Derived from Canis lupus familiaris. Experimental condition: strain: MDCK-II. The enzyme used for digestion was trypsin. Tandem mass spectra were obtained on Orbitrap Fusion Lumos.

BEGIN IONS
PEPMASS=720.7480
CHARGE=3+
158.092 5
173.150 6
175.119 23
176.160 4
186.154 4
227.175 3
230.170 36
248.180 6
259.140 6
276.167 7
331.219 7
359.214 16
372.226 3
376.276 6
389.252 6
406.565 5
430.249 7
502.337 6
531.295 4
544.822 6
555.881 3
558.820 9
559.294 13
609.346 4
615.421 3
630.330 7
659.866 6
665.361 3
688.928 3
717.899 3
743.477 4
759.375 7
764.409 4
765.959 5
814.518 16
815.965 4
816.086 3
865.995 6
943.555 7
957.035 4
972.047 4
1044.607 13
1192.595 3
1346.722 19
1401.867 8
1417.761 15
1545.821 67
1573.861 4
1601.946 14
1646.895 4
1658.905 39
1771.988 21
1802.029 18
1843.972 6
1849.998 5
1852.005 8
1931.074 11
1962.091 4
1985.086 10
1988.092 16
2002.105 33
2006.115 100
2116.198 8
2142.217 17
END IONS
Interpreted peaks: [(175.12, "y(1)+"), (276.17, "y(2)+"), (389.25, "y(3)+"), (502.34, "y(4)+"), (615.42, "y(5)+"), (743.48, "y(6)+"), (814.52, "y(7)+"), (943.56, "y(8)+"), (1044.61, "y(9)+"), (1401.87, "y(10)+"), (765.96, "y(11)++"), (1601.95, "y(12)+"), (866.00, "y(13)++"), (1802.03, "y(14)+"), (359.21, "b(1)+"), (430.25, "b(2)+"), (559.29, "b(3)+"), (630.33, "b(4)+"), (759.38, "b(5)+"), (558.82, "b(6)++"), (609.35, "b(7)++"), (1346.72, "b(8)+"), (1417.76, "b(9)+"), (1545.82, "b(10)+"), (1658.91, "b(11)+"), (1771.99, "b(12)+"), (158.09, "y(1)-NH3+"), (259.14, "y(2)-NH3+"), (372.23, "y(3)-NH3+"), (764.41, "b(10)-H2O++"), (331.22, "a(1)+"), (531.30, "a(3)+"), (227.18, "int LL"), (230.17, "intact tag")]
Leading candidate: (tmt)-EAEAEK(tmt)TEAQLLLTR, high
Modified residues: a TMT 6/10/11-plex tag on the N-terminus and a TMT 6/10/11-plex tag on K6
Formula: C88[13C]8H164N22[15N]2O31
Intensity explained: 59%
Bond coverage: 14 of 14
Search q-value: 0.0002
Measured neutral mass: 2159.222 Da